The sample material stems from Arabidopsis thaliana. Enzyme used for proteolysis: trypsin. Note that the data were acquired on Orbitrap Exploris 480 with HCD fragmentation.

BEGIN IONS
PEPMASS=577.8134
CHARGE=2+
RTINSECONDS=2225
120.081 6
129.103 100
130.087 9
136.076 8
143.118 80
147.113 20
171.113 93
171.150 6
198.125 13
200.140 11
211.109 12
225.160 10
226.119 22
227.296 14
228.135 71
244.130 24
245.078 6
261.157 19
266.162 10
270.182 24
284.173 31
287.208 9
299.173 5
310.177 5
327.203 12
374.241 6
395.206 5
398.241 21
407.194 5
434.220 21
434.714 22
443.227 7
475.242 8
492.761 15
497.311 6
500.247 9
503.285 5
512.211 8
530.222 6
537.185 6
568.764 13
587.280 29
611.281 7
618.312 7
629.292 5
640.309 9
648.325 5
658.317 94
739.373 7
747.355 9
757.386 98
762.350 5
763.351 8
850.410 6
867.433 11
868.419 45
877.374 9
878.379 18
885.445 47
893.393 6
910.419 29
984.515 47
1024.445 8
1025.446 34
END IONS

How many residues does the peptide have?
Peptide length = 11 residues.

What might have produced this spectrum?
AVVQVASSEHK - secure

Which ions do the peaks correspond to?
147.113: y1 | 284.173: y2 | 500.247: y4 | 587.280: y5 | 658.317: y6 | 757.386: y7 | 885.445: y8 | 443.227: y8^2+ | 984.515: y9 | 492.761: y9^2+ | 171.113: b2 | 270.182: b3 | 398.241: b4 | 497.311: b5 | 129.103: y1-18 | 130.087: y1-17 | 266.162: y2-18 | 395.206: y3-18 | 640.309: y6-18 | 739.373: y7-18 | 867.433: y8-18 | 868.419: y8-17 | 434.220: y8-18^2+ | 434.714: y8-17^2+ | 143.118: a2 | 200.140: internal-VQ-28 | 228.135: internal-VQ | 299.173: internal-QVA | 327.203: internal-VVQ

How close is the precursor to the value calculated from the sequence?
A theoretical m/z of 577.8118 puts the error at +2.7 ppm.

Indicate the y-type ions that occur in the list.
y1, y2, y4, y5, y6, y7, y8 and y9.